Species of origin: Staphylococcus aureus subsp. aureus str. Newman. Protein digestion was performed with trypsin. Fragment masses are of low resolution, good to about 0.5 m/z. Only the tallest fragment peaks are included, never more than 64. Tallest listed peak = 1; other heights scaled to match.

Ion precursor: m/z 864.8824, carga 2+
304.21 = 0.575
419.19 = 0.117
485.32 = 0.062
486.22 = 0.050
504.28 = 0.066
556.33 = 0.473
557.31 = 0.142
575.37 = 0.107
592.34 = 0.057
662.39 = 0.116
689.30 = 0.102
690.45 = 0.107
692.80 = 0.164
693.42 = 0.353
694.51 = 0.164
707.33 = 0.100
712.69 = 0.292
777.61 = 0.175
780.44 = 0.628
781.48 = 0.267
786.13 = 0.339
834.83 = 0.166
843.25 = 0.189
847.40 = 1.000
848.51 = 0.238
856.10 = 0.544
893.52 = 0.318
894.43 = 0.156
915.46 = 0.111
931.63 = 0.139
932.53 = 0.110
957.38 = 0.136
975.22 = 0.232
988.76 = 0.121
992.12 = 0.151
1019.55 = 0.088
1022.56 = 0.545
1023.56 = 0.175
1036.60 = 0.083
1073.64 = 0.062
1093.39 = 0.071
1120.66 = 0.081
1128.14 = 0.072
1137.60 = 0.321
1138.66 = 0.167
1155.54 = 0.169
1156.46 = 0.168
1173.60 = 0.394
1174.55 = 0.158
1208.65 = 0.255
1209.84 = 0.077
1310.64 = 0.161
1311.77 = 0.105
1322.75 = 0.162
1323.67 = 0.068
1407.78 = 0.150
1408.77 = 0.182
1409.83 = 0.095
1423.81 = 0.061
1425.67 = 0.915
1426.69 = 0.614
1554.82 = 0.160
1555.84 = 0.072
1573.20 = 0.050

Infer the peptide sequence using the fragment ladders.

Precursor at m/z 864.8824 and 2+, hence neutral mass 1727.750 Da.

y ions, from the C-terminus, starting at water plus a proton (19.018):
y2 304.21: +285.19 = tentatively E + R, or V + W, order unknown
y3 419.19: +114.98 = D
y4 556.33: +137.14 = H
y5 693.42: +137.09 = H
y6 780.44: +87.02 = S
y7 893.52: +113.08 = L/I
y8 1022.56: +129.04 = E
y9 1137.60: +115.04 = D
y10 1208.65: +71.05 = A
y11 1322.75: +114.10 = N
y12 1423.81: +101.06 = T
Last y ion to MH+: 304.95 = an unresolved gap

b series read N-terminus first; origin at a proton (1.007):
b(n) 592.34: +591.33 = an unresolved gap
b(n) 707.33: +114.99 = D
b(n) 1036.60: +329.27 = an unresolved gap
b(n) 1173.60: +137.00 = H
b(n) 1310.64: +137.04 = H
b(n) 1425.67: +115.03 = D
b(n) 1554.82: +129.15 = E
Taking water and the last b ion from MH+ leaves 155.93 = R

From these steps alone: <gap 304.95>TNADELSHHDER. L = Leu or Ile.

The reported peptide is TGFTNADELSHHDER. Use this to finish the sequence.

Gap 304.95 -> TGF (305.138)
The whole peptide comes to 1727.750 Da, against 1727.750 measured.

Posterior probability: 0.99
Labelled peaks: 1425.67 b13+; 780.44 y6+; 1426.69 b13+ iso1; 304.21 y2+; 1022.56 y8+; 856.10 precursor-H2O++; 556.33 y4+; 1173.60 b11+; 693.42 y5+; 786.13 y13++; 1137.60 y9+; 893.52 y7+; 712.69 y12++; 781.48 y6+ iso1; 1208.65 y10+; 1023.56 y8+ iso1; 1155.54 b11-H2O+; 1138.66 y9+ iso1; 694.51 y5+ iso1; 1322.75 y11+; 1310.64 b12+; 1554.82 b14+; 1174.55 b11+ iso1; 894.43 y7+ iso1; 1407.78 b13-H2O+; 557.31 y4+ iso1; 419.19 y3+; 690.45 b7-NH3+; 575.37 b6-NH3+; 1311.77 b12+ iso1; 689.30 b7-H2O+; 707.33 b7+; 1019.55 b10-NH3+; 1036.60 b10+; 1209.84 y10+ iso1; 1555.84 b14+ iso1; 1323.67 y11+ iso1; 504.28 b5-NH3+; 1423.81 y12+; 592.34 b6+